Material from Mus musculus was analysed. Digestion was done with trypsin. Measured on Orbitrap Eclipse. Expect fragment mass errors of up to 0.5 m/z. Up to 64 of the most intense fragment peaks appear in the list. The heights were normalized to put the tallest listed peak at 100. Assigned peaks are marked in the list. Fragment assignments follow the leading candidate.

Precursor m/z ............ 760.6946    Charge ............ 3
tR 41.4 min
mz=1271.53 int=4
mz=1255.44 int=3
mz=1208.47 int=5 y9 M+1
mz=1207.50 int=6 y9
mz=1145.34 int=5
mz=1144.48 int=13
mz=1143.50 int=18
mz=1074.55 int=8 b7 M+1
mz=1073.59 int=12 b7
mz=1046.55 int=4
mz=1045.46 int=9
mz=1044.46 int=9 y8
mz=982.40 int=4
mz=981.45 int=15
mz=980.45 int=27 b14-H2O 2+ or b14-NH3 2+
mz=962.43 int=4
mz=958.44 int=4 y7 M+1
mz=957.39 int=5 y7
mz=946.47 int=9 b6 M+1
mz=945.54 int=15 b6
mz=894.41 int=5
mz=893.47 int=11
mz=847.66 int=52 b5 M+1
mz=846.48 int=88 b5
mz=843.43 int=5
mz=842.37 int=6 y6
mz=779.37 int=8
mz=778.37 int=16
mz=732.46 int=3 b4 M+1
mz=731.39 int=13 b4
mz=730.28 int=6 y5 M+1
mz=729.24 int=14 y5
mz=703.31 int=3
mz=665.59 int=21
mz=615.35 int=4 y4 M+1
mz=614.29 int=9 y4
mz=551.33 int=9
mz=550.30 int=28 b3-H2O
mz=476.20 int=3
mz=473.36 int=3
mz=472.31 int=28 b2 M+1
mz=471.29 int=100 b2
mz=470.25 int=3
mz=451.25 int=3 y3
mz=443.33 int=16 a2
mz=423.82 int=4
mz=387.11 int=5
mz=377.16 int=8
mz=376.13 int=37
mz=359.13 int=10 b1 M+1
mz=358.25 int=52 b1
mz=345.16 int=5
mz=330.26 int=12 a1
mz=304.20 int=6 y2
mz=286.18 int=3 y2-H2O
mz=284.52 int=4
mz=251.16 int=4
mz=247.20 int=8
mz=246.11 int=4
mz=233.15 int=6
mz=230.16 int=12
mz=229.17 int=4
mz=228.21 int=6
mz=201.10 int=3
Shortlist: {"[TMT6plex]-QIPYDVQYSDIDYM[Oxidation]ER": "99%"}
PTMs: a TMT 6/10/11-plex tag on the N-terminus and oxidation on M14 | Molecular formula: C98[13C]4H151N22[15N]O34S | Share of listed intensity explained: 67% | Cleavages seen: 13 of 15 | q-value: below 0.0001 | Protein match: Sucrase-isomaltase, intestinal (Mgam, A0A571BF69) | Species: Mus musculus